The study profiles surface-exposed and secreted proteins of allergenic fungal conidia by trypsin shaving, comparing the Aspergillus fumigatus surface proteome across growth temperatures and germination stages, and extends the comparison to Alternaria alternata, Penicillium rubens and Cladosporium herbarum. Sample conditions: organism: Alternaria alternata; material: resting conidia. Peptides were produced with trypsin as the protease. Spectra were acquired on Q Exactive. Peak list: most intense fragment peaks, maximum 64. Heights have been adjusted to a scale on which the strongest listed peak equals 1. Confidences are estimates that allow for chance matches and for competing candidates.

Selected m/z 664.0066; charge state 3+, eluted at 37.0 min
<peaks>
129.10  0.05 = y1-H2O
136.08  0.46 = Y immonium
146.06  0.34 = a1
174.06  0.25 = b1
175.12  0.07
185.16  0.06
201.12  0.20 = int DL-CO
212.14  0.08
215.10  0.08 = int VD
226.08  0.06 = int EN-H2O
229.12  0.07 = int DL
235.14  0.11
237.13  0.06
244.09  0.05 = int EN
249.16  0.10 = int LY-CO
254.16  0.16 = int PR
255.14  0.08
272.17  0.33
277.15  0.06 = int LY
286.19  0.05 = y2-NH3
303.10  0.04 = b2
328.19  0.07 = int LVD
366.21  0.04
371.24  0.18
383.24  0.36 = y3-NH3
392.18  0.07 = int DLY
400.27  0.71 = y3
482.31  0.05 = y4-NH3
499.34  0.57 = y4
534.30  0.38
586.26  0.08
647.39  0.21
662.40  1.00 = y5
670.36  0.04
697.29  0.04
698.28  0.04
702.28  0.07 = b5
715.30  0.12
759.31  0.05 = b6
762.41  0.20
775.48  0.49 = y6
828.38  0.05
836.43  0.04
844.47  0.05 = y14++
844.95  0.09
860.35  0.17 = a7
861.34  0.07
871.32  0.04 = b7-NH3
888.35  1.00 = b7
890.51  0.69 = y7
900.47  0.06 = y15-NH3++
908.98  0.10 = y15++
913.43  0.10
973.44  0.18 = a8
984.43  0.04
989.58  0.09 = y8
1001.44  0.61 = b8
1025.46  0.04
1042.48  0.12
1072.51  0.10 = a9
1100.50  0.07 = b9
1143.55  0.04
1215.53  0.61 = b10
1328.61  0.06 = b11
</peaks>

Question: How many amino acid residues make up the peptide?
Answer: It contains 16 residues.

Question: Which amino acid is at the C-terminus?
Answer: K, lysine.

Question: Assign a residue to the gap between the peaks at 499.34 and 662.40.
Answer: The gap amounts to 163.06; the matching residue is tyrosine (Y) at residue mass 163.06.

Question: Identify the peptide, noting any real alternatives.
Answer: [Acetyl]-MENERGELVDLYVPRK [confident, 99%]

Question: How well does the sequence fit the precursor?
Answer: The deviation from the calculated m/z of 664.0069 is -0.5 ppm.

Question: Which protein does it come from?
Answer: 40S ribosomal protein S21 (AA0117_g7385, A0A4Q4NCR1, Alternaria alternata), residues 1 to 16; it is shared, with other genes numbering 2.